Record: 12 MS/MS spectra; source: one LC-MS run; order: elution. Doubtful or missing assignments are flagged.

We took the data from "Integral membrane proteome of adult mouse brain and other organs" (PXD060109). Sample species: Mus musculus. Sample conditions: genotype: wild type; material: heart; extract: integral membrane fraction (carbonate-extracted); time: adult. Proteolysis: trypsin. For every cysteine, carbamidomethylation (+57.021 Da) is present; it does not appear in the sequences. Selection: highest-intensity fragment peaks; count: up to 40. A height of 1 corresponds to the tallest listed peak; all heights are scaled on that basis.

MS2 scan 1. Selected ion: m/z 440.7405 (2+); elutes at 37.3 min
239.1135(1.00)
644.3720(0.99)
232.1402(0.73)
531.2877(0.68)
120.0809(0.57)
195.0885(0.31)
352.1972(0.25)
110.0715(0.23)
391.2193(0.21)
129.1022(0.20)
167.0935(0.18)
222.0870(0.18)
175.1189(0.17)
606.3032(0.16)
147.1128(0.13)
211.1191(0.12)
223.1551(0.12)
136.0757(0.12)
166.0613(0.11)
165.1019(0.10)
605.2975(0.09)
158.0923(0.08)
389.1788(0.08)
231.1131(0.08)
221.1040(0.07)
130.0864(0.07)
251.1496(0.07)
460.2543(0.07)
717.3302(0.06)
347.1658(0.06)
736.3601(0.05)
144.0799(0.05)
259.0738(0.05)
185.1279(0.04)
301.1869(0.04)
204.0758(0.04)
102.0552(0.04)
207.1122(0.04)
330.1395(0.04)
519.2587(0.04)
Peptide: unknown
Precursor neutral mass: 879.466 Da

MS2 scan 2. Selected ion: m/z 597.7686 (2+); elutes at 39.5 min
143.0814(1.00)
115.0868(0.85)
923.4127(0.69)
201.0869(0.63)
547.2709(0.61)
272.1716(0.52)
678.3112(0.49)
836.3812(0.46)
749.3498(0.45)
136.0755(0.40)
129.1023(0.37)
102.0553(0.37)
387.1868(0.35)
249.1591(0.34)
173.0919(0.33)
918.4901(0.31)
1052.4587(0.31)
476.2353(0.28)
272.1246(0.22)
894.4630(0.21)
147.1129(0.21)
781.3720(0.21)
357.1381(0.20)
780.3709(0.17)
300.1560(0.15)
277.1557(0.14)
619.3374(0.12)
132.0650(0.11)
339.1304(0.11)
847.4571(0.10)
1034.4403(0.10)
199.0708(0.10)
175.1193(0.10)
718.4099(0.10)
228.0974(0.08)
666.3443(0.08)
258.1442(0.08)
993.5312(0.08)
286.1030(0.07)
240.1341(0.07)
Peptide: no peptide assigned
Precursor neutral mass: 1193.523 Da

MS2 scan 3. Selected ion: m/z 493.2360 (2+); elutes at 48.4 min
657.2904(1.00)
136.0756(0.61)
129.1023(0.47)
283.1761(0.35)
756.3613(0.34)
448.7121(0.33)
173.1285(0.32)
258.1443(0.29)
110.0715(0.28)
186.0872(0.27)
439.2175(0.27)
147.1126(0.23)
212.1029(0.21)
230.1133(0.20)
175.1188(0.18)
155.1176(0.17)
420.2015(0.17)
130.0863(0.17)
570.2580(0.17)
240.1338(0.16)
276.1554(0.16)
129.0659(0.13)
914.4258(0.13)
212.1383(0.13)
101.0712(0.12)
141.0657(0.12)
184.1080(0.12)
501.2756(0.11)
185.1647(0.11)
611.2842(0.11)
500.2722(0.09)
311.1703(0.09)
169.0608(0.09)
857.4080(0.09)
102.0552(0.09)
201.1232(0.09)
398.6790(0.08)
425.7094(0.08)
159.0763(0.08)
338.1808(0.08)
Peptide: unassigned
Precursor neutral mass: 984.457 Da

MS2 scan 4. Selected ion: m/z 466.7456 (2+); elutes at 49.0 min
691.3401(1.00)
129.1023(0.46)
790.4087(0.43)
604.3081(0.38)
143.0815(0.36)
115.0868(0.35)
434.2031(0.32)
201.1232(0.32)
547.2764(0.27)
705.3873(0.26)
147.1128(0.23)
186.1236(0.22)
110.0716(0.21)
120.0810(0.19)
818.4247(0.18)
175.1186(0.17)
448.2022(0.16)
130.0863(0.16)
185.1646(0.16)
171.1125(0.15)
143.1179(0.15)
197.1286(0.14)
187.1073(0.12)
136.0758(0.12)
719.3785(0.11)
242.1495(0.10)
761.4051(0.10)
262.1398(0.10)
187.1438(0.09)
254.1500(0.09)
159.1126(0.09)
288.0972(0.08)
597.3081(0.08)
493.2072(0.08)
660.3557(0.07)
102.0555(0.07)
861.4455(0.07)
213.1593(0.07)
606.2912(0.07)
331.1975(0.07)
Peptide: not identified
Precursor neutral mass: 931.477 Da
Seems to contain ions of: IGTLVGEDK (2+, m/z 466.26): 147.1128 y1; 171.1125 b2; 262.1398 y2; 448.2022 y4; 547.2764 y5; 660.3557 y6; 761.4051 y7; 818.4247 y8

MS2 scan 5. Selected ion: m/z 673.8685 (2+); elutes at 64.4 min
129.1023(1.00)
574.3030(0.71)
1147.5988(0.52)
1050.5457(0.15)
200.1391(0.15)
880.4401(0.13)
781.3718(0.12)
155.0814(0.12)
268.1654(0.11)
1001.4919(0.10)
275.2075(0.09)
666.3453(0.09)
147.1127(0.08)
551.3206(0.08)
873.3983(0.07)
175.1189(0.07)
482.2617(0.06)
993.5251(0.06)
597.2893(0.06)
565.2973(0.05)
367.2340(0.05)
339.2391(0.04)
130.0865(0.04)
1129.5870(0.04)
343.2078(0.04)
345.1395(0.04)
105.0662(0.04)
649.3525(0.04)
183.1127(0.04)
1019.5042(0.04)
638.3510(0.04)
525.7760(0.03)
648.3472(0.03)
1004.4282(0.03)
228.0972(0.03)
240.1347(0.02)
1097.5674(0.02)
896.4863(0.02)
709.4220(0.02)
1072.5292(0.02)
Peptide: none found
Precursor neutral mass: 1345.722 Da

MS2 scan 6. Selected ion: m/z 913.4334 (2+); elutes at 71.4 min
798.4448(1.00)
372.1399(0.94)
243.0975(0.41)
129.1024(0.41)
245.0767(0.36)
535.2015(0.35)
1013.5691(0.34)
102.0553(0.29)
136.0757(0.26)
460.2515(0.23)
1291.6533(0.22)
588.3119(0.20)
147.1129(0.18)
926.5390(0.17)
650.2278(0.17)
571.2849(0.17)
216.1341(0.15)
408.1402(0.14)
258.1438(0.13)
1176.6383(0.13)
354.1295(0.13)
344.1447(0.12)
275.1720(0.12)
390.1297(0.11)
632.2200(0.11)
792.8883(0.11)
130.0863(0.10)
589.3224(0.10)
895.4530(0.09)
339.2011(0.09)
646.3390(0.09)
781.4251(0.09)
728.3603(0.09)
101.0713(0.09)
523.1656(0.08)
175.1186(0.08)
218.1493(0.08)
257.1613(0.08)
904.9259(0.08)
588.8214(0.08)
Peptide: no peptide assigned
Precursor neutral mass: 1824.852 Da

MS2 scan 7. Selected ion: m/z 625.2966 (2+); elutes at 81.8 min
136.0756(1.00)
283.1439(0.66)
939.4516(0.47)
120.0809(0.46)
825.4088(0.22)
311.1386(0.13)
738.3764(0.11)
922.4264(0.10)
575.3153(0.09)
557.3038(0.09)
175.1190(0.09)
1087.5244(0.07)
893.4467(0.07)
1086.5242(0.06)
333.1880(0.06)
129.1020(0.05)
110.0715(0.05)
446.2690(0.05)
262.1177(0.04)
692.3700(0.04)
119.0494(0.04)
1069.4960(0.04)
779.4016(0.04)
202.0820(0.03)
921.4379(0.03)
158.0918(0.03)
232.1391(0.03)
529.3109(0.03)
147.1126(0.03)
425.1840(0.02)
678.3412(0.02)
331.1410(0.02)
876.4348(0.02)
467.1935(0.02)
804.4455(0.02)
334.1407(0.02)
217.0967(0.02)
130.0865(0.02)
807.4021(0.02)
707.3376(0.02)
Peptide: no reliable match
Precursor neutral mass: 1248.579 Da

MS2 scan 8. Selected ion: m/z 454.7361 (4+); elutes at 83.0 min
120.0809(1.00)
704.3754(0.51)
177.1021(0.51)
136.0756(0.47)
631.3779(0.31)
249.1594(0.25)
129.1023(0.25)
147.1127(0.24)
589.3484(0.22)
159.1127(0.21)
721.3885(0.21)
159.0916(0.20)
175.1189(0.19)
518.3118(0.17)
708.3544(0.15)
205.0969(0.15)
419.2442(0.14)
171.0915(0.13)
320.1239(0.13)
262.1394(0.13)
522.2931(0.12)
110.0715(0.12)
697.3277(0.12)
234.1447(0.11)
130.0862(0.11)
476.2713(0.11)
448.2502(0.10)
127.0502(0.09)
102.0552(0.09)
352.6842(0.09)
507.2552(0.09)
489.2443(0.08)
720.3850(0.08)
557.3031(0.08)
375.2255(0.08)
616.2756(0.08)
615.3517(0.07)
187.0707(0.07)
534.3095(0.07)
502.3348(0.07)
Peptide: no reliable match
Precursor neutral mass: 1814.915 Da

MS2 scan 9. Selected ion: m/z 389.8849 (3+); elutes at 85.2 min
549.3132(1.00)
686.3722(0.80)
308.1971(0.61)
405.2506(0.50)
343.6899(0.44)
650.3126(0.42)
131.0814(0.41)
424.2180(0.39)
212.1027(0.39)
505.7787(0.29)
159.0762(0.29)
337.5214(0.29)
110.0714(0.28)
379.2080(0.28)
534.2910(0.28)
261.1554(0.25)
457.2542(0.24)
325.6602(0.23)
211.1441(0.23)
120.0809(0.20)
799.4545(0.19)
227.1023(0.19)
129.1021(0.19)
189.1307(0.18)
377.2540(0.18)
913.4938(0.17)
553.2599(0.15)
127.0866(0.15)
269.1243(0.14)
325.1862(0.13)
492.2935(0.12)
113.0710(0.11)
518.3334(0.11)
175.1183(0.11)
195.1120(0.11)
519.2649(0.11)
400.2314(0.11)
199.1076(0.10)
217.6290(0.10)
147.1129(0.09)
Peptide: no confident match
Precursor neutral mass: 1166.633 Da

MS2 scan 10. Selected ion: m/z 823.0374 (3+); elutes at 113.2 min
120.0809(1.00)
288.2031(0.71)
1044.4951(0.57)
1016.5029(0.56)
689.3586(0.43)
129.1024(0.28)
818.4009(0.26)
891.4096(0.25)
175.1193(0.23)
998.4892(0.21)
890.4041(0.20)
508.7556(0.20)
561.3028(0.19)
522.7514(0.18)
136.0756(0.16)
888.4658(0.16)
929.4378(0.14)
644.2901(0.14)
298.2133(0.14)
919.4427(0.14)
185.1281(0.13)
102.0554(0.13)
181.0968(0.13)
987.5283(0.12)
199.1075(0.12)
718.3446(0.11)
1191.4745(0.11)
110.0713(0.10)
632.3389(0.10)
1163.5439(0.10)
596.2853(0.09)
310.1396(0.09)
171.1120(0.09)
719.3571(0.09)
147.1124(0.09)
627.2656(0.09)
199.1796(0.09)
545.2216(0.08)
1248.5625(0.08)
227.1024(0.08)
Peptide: no peptide assigned
Precursor neutral mass: 2466.090 Da

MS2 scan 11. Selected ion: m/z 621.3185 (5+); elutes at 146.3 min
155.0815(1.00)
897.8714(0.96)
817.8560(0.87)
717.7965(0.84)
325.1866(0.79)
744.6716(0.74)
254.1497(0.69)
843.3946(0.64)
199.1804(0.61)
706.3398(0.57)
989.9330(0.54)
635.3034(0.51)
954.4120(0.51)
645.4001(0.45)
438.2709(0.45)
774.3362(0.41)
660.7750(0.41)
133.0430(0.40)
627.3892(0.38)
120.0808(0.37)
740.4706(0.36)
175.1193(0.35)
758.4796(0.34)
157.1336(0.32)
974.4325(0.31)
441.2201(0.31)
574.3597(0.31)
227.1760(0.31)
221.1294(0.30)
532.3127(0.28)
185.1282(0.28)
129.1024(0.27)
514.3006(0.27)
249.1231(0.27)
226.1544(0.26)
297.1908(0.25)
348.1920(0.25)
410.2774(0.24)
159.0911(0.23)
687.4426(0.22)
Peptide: no confident match
Precursor neutral mass: 3101.556 Da

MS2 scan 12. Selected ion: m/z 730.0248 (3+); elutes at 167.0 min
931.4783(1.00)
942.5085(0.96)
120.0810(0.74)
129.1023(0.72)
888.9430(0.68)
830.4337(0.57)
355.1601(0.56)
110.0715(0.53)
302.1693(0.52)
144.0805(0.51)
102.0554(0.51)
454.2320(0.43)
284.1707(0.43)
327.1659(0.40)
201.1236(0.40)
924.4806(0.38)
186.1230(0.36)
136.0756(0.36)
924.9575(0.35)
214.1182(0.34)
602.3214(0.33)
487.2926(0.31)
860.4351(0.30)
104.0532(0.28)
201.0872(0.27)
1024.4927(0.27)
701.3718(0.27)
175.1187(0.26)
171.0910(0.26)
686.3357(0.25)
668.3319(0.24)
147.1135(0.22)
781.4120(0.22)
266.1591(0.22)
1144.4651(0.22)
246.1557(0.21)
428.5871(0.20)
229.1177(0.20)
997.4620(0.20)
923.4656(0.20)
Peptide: not identified
Precursor neutral mass: 2187.053 Da